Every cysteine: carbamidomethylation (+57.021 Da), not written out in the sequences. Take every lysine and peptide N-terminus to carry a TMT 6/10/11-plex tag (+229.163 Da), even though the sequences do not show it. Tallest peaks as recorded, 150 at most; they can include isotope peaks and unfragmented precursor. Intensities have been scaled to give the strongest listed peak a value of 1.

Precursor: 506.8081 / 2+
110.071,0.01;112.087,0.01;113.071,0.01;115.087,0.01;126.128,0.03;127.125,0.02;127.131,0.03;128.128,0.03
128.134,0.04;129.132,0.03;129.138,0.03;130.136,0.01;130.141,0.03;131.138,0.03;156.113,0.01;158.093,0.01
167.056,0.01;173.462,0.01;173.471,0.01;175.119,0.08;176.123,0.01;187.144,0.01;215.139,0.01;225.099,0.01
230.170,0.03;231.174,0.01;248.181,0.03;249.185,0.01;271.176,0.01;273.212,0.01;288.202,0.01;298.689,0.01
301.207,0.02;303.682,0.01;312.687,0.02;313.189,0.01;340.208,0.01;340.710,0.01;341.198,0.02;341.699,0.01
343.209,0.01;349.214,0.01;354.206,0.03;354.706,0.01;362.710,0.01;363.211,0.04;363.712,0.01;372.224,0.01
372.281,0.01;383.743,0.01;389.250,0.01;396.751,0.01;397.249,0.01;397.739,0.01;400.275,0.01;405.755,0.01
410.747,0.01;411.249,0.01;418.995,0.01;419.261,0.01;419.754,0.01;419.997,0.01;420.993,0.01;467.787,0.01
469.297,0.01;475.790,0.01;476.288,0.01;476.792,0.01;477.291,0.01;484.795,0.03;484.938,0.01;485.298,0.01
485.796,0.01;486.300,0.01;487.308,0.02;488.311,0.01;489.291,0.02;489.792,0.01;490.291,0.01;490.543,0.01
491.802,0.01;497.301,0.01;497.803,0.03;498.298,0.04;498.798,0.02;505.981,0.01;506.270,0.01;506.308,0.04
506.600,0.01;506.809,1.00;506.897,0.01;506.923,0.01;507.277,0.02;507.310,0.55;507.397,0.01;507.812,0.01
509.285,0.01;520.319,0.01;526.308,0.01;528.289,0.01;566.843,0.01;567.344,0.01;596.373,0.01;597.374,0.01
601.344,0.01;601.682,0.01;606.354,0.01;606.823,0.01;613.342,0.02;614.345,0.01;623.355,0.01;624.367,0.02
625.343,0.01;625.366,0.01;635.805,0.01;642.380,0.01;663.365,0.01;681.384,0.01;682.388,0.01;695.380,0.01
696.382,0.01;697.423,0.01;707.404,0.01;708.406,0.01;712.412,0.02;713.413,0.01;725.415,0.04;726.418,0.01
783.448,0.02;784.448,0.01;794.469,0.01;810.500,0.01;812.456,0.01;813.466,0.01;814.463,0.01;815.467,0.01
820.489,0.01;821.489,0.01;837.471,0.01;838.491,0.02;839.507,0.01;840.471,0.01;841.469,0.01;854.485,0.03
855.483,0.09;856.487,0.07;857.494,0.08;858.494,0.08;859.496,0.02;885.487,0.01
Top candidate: AVSHTIR (99%)
Modified residues: only the fixed ones | Molecular formula: C41[13C]4H78N13[15N]O12 | Theoretical neutral mass: 1011.6028 Da | Share of listed intensity explained: 58% | Bond coverage: 6 of 6 | Protein: Succinate dehydrogenase [ubiquinone] flavoprotein subunit, mitochondrial (CTHT_0057970, G0SCP6) | Residues: 468-474 | Precursor neutral mass: 1011.602 Da
Fragment matches:
  506.809 precursor^2
  175.119 y1
  498.298 precursor-NH3^2
  363.211 b5^2
  128.134 tag reporter
  725.415 b5
  354.206 b5-H2O^2
  128.128 tag reporter
  129.132 tag reporter
  126.128 tag reporter
  127.131 tag reporter
  230.170 intact tag
  130.141 tag reporter
  129.138 tag reporter
  497.803 precursor-H2O^2
  131.138 tag reporter
  624.367 b4
  127.125 tag reporter
  487.308 b3
  301.207 b1
  712.412 y6
  312.687 b4^2
  613.342 y5
  498.798 precursor-NH3^2 isotope
  838.491 b6
  400.275 b2
  363.712 b5^2 isotope
  110.071 immonium H
  726.418 b5 isotope
  707.404 b5-H2O
  354.706 b5-H2O^2 isotope
  820.489 b6-H2O
  713.413 y6 isotope
  596.373 a4
  271.176 y2-NH3
  158.093 y1-NH3
  273.212 a1
  288.202 y2
  410.747 b6-H2O^2
  526.308 y4
  372.224 y3-NH3
  697.423 a5
  187.144 TI-CO internal
  625.366 b4 isotope
  810.500 a6
  215.139 TI internal
  313.189 b4^2 isotope
  419.754 b6^2
  606.354 b4-H2O
  389.250 y3
  614.345 y5 isotope
  372.281 a2
  176.123 y1 isotope
  708.406 b5-H2O isotope
  112.087 immonium R-NH3
  821.489 b6-H2O isotope
  597.374 a4 isotope
  509.285 y4-NH3
  225.099 SH internal
  488.311 b3 isotope
  469.297 b3-H2O
  411.249 b6-H2O^2 isotope
  303.682 b4-H2O^2
  130.136 tag reporter
  231.174 intact tag isotope
  695.380 y6-NH3

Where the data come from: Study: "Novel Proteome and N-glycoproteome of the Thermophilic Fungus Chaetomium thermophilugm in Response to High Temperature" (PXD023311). The material is from Thermochaetoides thermophila. Sample conditions: strain: CGMCC 3.17990; material: mycelium; medium: CCM medium; time: 3 days growth; temperature: 30, 50 and 55 °C mixed in one TMT set; fraction: 15. The proteins underwent trypsin digestion. Recorded with HCD fragmentation (instrument: Q Exactive Plus).